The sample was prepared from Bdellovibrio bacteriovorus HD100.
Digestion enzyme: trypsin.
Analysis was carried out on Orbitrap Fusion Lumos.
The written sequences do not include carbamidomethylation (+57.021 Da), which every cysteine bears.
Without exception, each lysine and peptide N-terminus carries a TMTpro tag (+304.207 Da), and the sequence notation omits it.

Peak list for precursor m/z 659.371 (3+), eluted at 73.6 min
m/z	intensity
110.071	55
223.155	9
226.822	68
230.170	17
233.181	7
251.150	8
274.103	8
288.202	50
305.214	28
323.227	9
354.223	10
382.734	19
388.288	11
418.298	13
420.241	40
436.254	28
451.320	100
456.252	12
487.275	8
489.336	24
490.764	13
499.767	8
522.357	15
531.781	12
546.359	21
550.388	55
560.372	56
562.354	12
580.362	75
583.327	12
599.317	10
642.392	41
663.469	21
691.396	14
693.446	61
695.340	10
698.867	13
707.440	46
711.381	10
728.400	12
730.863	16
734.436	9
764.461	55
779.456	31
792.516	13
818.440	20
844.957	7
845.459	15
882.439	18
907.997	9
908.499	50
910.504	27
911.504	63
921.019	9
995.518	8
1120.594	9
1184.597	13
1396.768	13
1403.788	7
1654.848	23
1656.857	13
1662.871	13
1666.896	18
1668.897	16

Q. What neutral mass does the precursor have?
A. The calculation (m/z − 1.00728) × 3 returns 1975.091 Da.

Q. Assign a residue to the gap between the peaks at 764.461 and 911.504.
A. Gap 147.043: methionine (M) with oxidation, residue mass 147.035.

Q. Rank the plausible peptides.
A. LAAFGM(+15.99)SGEVIEK (very strong)

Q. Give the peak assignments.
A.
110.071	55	?
223.155	9	?
226.822	68	?
230.170	17	?
233.181	7	?
251.150	8	?
274.103	8	int. SGE
288.202	50	?
305.214	28	cleaved tag
323.227	9	?
354.223	10	?
382.734	19	?
388.288	11	?
418.298	13	b1
420.241	40	?
436.254	28	?
451.320	100	y1
456.252	12	?
487.275	8	?
489.336	24	b2
490.764	13	?
499.767	8	?
522.357	15	?
531.781	12	?
546.359	21	?
550.388	55	?
560.372	56	b3
562.354	12	y2-H2O
580.362	75	y2
583.327	12	?
599.317	10	?
642.392	41	?
663.469	21	?
691.396	14	?
693.446	61	y3
695.340	10	?
698.867	13	?
707.440	46	b4
711.381	10	?
728.400	12	?
730.863	16	?
734.436	9	?
764.461	55	b5
779.456	31	?
792.516	13	y4
818.440	20	?
844.957	7	?
845.459	15	?
882.439	18	?
907.997	9	?
908.499	50	?
910.504	27	?
911.504	63	b6
921.019	9	?
995.518	8	?
1120.594	9	b9-CH4SO
1184.597	13	b9
1396.768	13	?
1403.788	7	?
1654.848	23	?
1656.857	13	?
1662.871	13	?
1666.896	18	?
1668.897	16	?

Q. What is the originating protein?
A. Nitrogen fixation specific regulatory protein NifA (nifA, Q6MRD2), residues 149 to 161.

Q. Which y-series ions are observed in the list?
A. y1, y2, y3 and y4.